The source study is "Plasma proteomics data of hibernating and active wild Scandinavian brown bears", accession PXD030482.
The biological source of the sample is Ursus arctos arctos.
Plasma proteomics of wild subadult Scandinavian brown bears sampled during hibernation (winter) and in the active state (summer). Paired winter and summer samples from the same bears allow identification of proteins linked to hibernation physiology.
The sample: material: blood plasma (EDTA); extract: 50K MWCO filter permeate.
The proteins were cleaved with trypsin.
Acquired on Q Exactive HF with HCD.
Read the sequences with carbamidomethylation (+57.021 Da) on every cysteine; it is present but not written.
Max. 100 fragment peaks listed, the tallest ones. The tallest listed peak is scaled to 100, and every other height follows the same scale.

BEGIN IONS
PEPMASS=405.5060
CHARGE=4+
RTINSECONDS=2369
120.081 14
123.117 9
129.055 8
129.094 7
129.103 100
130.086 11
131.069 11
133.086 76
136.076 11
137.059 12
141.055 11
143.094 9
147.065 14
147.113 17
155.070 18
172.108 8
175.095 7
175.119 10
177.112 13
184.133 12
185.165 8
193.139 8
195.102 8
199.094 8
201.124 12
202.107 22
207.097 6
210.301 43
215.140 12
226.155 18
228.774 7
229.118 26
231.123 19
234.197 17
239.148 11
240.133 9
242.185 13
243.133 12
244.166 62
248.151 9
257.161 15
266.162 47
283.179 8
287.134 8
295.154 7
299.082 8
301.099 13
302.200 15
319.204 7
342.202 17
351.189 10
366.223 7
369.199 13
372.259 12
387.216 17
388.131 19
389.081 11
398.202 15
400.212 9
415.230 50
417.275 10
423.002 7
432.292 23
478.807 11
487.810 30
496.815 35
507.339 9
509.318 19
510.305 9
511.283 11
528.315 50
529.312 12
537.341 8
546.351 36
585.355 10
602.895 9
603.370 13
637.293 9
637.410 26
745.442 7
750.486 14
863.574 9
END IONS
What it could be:
#1 KQSALVELLKHKPK [near certain, 99%]
Modifications: none
Monoisotopic mass: 1617.9930 Da
Matched intensity: 47%
Bond coverage: 11 of 13
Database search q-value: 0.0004
Observed mass: 1617.995 Da
Fragment matches: 120.081 -> b2-H2O 2+, 129.103 -> y1-H2O, 130.086 -> y1-NH3, 147.113 -> y1, 226.155 -> y2-H2O, 239.148 -> b2-H2O, 240.133 -> b2-NH3, 244.166 -> y2, 257.161 -> b2, 287.134 -> int. QSA, 319.204 -> y5 2+, 342.202 -> int. LVE, 372.259 -> y3, 398.202 -> b4-NH3, 415.230 -> b4, 432.292 -> y7 2+, 487.810 -> y8-H2O 2+, 496.815 -> y8 2+, 507.339 -> int. LKHK, 509.318 -> y4, 510.305 -> b5-H2O, 511.283 -> b5-NH3, 528.315 -> b5, 537.341 -> y9-H2O 2+, 546.351 -> y9 2+, 602.895 -> y10 2+, 637.410 -> y5, 750.486 -> y6, 863.574 -> y7